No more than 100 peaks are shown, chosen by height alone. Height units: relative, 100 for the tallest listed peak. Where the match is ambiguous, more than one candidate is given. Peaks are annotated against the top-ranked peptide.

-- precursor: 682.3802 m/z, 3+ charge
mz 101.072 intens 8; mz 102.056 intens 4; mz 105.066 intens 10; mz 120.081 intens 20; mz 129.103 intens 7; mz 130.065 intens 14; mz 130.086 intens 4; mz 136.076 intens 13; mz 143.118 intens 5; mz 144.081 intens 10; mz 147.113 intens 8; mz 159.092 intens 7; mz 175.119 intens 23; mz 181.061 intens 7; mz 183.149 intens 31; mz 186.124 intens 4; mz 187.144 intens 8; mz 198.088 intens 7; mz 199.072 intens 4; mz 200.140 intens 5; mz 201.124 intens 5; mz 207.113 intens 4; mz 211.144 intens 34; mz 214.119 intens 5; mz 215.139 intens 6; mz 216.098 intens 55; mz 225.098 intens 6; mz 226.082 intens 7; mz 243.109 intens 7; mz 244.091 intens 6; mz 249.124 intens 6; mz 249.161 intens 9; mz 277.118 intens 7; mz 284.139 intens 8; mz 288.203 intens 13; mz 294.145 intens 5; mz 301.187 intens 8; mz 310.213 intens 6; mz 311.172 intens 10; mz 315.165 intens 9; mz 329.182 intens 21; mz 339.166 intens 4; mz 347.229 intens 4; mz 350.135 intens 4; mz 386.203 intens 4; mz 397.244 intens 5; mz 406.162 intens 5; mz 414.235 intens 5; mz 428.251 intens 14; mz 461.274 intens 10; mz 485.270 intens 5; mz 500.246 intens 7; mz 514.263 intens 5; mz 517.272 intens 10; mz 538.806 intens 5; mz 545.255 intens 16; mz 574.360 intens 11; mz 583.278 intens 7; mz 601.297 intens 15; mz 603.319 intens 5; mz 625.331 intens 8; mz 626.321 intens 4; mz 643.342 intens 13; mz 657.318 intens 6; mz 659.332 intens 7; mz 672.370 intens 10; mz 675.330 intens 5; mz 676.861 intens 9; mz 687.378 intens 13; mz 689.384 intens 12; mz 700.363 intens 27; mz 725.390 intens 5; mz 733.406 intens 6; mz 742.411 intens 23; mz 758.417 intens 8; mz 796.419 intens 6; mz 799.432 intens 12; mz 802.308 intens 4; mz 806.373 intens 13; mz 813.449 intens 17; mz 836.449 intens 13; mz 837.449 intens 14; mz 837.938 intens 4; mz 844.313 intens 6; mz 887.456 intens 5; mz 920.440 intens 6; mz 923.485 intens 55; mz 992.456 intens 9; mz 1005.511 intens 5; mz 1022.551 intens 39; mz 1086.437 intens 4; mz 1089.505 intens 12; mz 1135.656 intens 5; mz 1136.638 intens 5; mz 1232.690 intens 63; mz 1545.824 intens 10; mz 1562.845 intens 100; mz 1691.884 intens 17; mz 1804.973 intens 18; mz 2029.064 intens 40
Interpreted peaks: 1232.690 -> y(11) | 923.485 -> y(8) | 216.098 -> b(2) | 1022.551 -> y(9) | 742.411 -> b(7) | 329.182 -> b(3) | 120.081 -> immonium F | 813.449 -> b(8) | 837.449 -> y(7) 13C | 428.251 -> b(4) | 836.449 -> y(7) | 643.342 -> b(6) | 689.384 -> y(6) | 574.360 -> y(5) | 461.274 -> y(4) | 311.172 -> b(3)-H2O | 315.165 -> internal VTN | 625.331 -> b(6)-H2O | 147.113 -> y(1) | 301.187 -> a(3) | 101.072 -> immonium Q | 198.088 -> b(2)-H2O | 129.103 -> y(1)-H2O | 796.419 -> b(8)-NH3 | 310.213 -> internal PLV | 397.244 -> internal PLVS | 414.235 -> internal VTNV | 725.390 -> b(7)-NH3 | 626.321 -> b(6)-NH3 | 130.086 -> y(1)-NH3 | 199.072 -> b(2)-NH3 | 386.203 -> internal TNVA | 347.229 -> y(3) | 350.135 -> internal SFD
Ranking: {"SQIVTNVAPLVSFDINTVK": "99%"}
Mods: none
Precursor mass error: -0.8 ppm
Intensity explained: 41%
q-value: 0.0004
From protein: type I protein arginine methyltransferase (TB927.1.4690, Q4GYA9)
Location: 207-225
Taxon: Trypanosoma brucei

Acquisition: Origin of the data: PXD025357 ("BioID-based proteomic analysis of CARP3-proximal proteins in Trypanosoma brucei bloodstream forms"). organism=Trypanosoma brucei. For digestion, trypsin was used. Acquisition instrument: Q Exactive. Charge deconvolution was applied to those fragments whose charge was readable.